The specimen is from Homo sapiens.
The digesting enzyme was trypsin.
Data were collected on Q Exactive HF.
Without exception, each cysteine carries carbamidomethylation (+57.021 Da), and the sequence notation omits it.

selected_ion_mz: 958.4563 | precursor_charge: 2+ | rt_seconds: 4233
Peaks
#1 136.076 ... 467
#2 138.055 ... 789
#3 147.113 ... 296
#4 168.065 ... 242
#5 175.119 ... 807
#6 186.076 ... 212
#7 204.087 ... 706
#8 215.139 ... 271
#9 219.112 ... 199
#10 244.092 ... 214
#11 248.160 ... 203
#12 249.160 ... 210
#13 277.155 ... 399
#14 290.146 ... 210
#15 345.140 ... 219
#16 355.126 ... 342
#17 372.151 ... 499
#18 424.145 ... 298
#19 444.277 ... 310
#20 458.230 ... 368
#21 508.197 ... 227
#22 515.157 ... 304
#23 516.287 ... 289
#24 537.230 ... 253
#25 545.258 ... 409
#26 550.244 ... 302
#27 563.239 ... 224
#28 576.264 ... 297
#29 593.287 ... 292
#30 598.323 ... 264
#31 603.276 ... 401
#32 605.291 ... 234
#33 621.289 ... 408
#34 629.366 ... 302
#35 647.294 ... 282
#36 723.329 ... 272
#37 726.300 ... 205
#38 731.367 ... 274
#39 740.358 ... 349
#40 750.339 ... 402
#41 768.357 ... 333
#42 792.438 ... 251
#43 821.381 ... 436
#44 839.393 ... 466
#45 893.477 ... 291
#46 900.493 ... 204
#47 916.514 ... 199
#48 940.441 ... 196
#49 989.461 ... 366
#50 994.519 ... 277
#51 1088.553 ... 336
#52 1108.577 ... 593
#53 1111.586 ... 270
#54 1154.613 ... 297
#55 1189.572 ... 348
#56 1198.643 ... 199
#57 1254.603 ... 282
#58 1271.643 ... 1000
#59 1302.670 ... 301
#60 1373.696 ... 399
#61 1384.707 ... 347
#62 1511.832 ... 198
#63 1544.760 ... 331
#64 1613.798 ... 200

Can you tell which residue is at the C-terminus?
Arginine, R.

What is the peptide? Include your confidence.
QDQCIYNTTYLNVQR (0.99)

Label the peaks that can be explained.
{"136.076": "immonium Y", "175.119": "y1", "244.092": "b2", "355.126": "b3-17", "372.151": "b3", "515.157": "b4-17", "516.287": "y4", "629.366": "y5", "792.438": "y6", "893.477": "y7", "994.519": "y8", "1108.577": "y9", "1254.603": "y10-17", "1271.643": "y10", "1384.707": "y11", "1544.760": "y12"}

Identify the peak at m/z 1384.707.
Ion: y11. m/z: 1384.707. Corresponds to the last 11 residues (IYNTTYLNVQR), charge 1+.